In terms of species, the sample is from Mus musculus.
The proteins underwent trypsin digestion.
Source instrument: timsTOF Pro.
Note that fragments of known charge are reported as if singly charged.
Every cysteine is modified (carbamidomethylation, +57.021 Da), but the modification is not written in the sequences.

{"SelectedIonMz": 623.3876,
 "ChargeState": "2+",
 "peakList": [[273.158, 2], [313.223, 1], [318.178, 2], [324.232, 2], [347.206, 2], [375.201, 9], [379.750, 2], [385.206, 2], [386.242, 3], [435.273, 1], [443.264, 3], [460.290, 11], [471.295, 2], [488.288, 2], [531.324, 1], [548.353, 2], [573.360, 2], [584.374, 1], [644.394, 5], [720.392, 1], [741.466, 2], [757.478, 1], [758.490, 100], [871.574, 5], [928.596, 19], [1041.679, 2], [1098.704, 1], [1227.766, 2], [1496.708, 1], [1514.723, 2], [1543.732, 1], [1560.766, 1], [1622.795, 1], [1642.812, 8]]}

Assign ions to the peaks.
435.273 y3, 548.353 y4, 758.490 y6, 379.750 y6²⁺, 871.574 y7, 928.596 y8, 1041.679 y9, 1098.704 y10, 318.178 b3, 375.201 b4, 488.288 b5, 531.324 y4-NH3, 741.466 y6-NH3, 347.206 a4, 460.290 a5, 471.295 PILF internal

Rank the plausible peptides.
FGIGIPILFLR [very strong, 99%]